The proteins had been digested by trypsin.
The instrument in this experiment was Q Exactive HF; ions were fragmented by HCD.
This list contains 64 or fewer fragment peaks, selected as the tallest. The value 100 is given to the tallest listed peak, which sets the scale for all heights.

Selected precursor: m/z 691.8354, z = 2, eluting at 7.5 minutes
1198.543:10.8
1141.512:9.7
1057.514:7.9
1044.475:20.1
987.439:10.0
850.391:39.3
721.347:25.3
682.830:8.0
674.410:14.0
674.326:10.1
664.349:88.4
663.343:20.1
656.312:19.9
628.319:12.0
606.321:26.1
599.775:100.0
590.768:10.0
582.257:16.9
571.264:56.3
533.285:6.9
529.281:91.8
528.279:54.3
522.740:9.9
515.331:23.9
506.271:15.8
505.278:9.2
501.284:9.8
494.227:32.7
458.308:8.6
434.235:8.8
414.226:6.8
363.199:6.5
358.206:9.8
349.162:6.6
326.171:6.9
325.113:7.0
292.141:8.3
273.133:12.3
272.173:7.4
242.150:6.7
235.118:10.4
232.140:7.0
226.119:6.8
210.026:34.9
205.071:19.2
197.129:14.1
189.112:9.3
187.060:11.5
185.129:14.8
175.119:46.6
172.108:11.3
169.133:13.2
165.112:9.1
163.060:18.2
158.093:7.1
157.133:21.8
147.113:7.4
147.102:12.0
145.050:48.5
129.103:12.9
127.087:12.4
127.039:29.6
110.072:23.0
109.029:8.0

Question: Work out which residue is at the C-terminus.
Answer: It is arginine (R).

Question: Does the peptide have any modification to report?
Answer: No, there is none to report.

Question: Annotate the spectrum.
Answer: 175.119 y1 +R, 363.199 y3 +ST, 434.235 y4 +A, 505.278 y5 +A, 606.321 y6 +T, 721.347 y7 +D, 850.391 y8 +E, 987.439 y9 +H, 494.227 y9++, 1044.475 y10 +G, 522.740 y10++, 1141.512 y11 +P, 571.264 y11++, 1198.543 y12 +G, 599.775 y12++, 656.312 y13++ +L, 185.129 b2 +AL, 242.150 b3 +G, 533.285 b6 +PGH, 158.093 y1-NH3, 590.768 y12-H2O++, 157.133 a2, 682.830 precursor-H2O++, 292.141 int. PGH, 349.162 int. GPGH, 110.072 immonium H

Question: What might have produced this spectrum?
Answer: ALGPGHEDTAASTR (confidence 0.99)

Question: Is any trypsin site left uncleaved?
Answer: Missed sites: 0.

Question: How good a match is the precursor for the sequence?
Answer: The expected m/z is 691.8366, making the error -1.7 ppm.

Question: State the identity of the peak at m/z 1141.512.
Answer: m/z 1141.512 corresponds to y11, i.e. the last 11 residues (PGHEDTAASTR), charge 1+.